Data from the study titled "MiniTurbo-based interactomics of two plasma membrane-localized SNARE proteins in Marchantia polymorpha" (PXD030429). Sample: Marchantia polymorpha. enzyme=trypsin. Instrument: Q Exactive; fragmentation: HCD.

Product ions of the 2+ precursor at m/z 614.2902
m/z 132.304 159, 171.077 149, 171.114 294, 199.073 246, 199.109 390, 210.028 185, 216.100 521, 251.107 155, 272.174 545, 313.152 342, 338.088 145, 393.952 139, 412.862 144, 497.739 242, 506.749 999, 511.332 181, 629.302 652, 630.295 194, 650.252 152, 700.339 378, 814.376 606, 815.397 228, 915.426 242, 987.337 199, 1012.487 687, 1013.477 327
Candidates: {"TNPTNAGGNEPR": "99%"}
Mods: none; Formula: C48H78N18O20; Theoretical neutral mass: 1226.5640 Da; Matched intensity: 72%; Protein's organism: Marchantia polymorpha; Order taken from the database: T1-N2, G7-E10, P11-R12
Fragment assignments: 171.114 [int. PT-CO]; 199.073 [b2-NH3]; 199.109 [int. PT]; 216.100 [b2]; 272.174 [y2]; 313.152 [b3]; 497.739 [y10-H2O²⁺]; 506.749 [y10²⁺]; 629.302 [y6]; 700.339 [y7]; 814.376 [y8]; 915.426 [y9]; 1012.487 [y10]